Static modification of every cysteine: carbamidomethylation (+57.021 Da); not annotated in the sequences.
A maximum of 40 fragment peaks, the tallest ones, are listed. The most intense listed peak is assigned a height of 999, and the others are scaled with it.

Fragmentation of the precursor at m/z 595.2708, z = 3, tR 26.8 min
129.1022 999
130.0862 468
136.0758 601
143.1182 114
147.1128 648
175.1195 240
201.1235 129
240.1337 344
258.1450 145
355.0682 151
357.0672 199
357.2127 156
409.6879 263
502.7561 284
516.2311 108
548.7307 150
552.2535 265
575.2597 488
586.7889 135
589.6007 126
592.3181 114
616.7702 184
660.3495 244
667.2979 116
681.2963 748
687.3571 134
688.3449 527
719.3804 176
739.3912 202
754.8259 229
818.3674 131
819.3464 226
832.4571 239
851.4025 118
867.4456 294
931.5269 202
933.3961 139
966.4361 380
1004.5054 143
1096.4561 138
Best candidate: RMTEGIYDHEEFEK
P(correct): 0.99
Next best: none
Modifications: none
Theoretical neutral mass: 1782.7883 Da
Explained intensity: 60%
Order not fixed by the main ion series: R1-G5, E11-F12
Peak identities:
- y(1)-H2O+, 129.1022
- y(1)-NH3+, 130.0862
- imm. Y, 136.0758
- y(1)+, 147.1128
- y(2)-H2O+, 258.1450
- y(6)++, 409.6879
- y(8)++, 548.7307
- b(9)++, 552.2535
- b(5)+, 575.2597
- precursor-NH3+++, 589.6007
- b(10)++, 616.7702
- a(6)+, 660.3495
- b(6)+, 688.3449
- b(12)++, 754.8259
- y(6)+, 818.3674
- b(13)++, 819.3464
- b(7)+, 851.4025
- y(7)+, 933.3961
- b(8)+, 966.4361
- y(8)+, 1096.4561

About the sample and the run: The proteins had been digested by trypsin.